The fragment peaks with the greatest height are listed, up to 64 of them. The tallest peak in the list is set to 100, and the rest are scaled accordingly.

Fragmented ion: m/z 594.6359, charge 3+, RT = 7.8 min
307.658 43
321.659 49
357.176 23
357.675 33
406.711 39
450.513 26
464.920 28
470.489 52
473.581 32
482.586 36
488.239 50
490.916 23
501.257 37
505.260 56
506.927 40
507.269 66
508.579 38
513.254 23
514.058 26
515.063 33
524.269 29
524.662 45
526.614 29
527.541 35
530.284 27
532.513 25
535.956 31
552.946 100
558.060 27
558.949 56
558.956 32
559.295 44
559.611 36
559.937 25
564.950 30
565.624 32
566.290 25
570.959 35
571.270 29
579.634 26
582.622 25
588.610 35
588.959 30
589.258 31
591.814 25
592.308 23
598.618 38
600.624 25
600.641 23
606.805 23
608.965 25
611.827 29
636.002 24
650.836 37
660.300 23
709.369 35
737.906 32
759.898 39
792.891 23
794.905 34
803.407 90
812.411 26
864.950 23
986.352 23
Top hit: RNAYHAVYKQSVTSSA
Match confidence: 0.99
Modifications: none
Chemical formula: C77H120N24O25
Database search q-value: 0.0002
Measured neutral mass: 1780.886 Da
Stretches of unproven order: R1-Y4, K9-V12, S15-A16
Ion assignments: 505.26 (b4+), 321.66 (b5++), 357.18 (b6++), 812.41 (b7+), 406.71 (b7++), 488.24 (b8++), 709.37 (b12++), 759.90 (b13++), 803.41 (b14++), 650.84 (b11-H2O++), 794.91 (b14-NH3++), 588.96 (parent-NH3+++)

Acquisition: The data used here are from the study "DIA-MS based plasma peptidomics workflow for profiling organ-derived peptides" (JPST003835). Sample from Mus musculus. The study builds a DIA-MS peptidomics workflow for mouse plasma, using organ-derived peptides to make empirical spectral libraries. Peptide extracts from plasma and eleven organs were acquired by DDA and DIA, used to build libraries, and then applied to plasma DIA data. The sample: material: cerebellum; extract: endogenous peptide extract. Protease digestion: not performed. Spectra from timsTOF HT.